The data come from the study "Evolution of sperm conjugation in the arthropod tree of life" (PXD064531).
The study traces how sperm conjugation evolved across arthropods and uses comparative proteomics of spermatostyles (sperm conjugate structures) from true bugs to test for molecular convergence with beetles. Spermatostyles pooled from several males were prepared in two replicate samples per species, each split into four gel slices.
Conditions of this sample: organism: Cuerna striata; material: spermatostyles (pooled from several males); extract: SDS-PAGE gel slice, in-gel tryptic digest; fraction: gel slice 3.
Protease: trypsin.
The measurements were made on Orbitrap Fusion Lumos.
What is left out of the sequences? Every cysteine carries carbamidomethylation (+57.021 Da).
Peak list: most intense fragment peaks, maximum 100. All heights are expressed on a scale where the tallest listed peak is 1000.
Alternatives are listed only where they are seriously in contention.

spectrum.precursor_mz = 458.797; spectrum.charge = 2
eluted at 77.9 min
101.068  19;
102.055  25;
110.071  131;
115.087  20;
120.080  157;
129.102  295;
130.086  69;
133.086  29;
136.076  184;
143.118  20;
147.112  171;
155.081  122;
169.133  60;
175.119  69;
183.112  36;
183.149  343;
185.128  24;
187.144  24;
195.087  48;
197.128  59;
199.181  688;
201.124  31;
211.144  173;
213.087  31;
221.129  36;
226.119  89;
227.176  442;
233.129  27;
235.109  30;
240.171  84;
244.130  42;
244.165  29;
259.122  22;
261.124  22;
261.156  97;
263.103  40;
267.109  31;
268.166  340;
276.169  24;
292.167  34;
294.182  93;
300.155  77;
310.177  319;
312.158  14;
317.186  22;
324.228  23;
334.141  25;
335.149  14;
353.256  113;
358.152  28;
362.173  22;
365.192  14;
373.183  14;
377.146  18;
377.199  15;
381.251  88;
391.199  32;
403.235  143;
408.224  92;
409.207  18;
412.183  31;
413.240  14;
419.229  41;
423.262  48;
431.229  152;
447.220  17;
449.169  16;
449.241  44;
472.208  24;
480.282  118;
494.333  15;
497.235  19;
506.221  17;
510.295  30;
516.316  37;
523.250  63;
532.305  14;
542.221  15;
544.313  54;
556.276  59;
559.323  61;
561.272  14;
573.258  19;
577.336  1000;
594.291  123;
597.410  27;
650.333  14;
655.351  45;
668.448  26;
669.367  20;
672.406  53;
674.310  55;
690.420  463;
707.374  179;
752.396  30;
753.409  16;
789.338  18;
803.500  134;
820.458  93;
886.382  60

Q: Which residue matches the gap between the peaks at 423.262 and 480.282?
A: The match is glycine (G): gap 57.020, residue mass 57.021.

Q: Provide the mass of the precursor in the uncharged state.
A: A neutral mass of 915.579 Da follows from (m/z − 1.00728) × 2.

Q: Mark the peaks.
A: y1 +K = 147.112; y2 +Y = 310.177; y3 +I = 423.262; y4 +G = 480.282; y5 +P = 577.336; y6 +L = 690.420; y7 +L = 803.500; b2 +IL = 227.176; b5 +LPG = 494.333; y1-H2O = 129.102; y1-NH3 = 130.086; y2-H2O = 292.167; a2 = 199.181; PG internal = 155.081; LP-CO internal = 183.149; LP internal = 211.144; LPG internal = 268.166; LLP internal = 324.228; LLPG internal = 381.251; PGIY internal = 431.229; immonium Y = 136.076

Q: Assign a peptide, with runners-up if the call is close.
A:
* ILLPGIYK	99%
Another precursor seems to contribute: YPVFDFK, 2+, precursor 458.23. Ions: b2 = 261.124; y2 = 294.182; y3 = 409.207; y4 = 556.276; y5 = 655.351; y6 = 752.396